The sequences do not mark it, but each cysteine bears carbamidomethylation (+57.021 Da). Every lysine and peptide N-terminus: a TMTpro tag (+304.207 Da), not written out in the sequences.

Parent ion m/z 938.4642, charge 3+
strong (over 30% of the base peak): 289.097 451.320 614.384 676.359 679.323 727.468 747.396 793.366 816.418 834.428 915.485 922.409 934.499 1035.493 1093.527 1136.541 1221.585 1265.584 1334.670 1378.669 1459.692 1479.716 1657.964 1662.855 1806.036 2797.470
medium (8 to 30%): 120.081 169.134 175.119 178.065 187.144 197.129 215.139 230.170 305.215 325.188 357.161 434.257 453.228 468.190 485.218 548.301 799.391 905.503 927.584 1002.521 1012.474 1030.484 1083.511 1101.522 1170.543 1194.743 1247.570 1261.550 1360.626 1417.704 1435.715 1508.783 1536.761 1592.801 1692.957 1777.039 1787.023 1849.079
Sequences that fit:
* ENQASVCQLTLETLENPEFMR, secure, 99%
Chemical formula: C113[13C]7H194N30[15N]2O41S2
Residues whose order the peaks leave open: V6-C7, P17-E18, F19-M20
Fragment matches:
F immonium	120.081
y1+	175.119
internal-LT-CO	187.144
internal-LT-H2O	197.129
internal-LT	215.139
internal-CQ	289.097
cleaved tag	305.215
b1+	434.257
y3+	453.228
b2+	548.301
b3+	676.359
y5+	679.323
b4+	747.396
y6+	793.366
b5-H2O+	816.418
b5+	834.428
b6-H2O+	915.485
y7+	922.409
y8+	1035.493
b7+	1093.527
y9+	1136.541
b8+	1221.585
y10-H2O+	1247.570
y10+	1265.584
b9+	1334.670
y11+	1378.669
b10-H2O+	1417.704
b10+	1435.715
y12+	1479.716
y13+	1592.801

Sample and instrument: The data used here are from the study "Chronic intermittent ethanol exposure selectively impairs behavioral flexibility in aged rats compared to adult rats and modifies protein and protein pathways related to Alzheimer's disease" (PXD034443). The sample analysed here came from Rattus norvegicus. Sample details: material: hippocampus; time: young adult (8 weeks old at start); tmt mix: ethanol gavage and water gavage rats; fraction: 16. Digestion protease: trypsin. The experiment used Q Exactive HF as its mass spectrometer.